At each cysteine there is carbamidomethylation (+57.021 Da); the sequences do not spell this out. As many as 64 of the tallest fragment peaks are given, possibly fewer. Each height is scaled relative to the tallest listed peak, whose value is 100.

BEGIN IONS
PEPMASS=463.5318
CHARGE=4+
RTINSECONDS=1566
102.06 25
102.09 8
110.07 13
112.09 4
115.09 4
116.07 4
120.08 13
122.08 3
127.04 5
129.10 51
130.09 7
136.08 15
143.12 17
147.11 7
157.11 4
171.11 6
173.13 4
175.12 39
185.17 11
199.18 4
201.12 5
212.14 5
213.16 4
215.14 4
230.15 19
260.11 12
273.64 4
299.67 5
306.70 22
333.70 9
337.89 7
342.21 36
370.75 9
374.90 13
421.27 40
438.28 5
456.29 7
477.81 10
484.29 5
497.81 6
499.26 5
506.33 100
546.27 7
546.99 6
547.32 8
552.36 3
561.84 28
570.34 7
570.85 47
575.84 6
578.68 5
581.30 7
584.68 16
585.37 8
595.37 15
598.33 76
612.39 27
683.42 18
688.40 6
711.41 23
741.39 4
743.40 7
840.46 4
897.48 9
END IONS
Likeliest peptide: VLRDNIQ[Deamidated]GITKPAIRR (prob. 99%)
PTMs: deamidation on Q7
Formula: C80H143N27O23
Precursor mass error: +7.1 ppm
Share of listed intensity explained: 69%
Bonds covered: 11 of 15
Neutral mass: 1850.098 Da
Interpreted peaks: imm. R-NH3 112.09, int GI-CO 143.12, y(1)-H2O 157.11, int GI 171.11, y(1) 175.12, a(2) 185.17, int TK-H2O 212.14, b(2) 213.16, int IT 215.14, int TK 230.15, b(5)++ 299.67, y(5)++ 306.70, y(9)+++ 337.89, y(6)++ 370.75, y(7)++ 421.27, int PAIR 438.28, a(4) 456.29, y(8)++ 477.81, b(4) 484.29, y(9)-NH3++ 497.81, int LRDN 499.26, y(9)++ 506.33, y(14)+++ 546.99, y(14)+++ 13C 547.32, y(10)-H2O++ 561.84, a(5) 570.34, y(10)++ 570.85, b(5)-NH3 581.30, y(15)+++ 584.68, y(5)-NH3 595.37, b(5) 598.33, y(5) 612.39, a(6) 683.42, b(6) 711.41, b(7) 840.46, b(8) 897.48

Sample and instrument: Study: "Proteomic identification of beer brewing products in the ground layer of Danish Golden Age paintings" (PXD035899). Conditions of this sample: material: painting ground layer (canvas). The proteins were cleaved with trypsin. Run on Q Exactive HF, fragmented with HCD.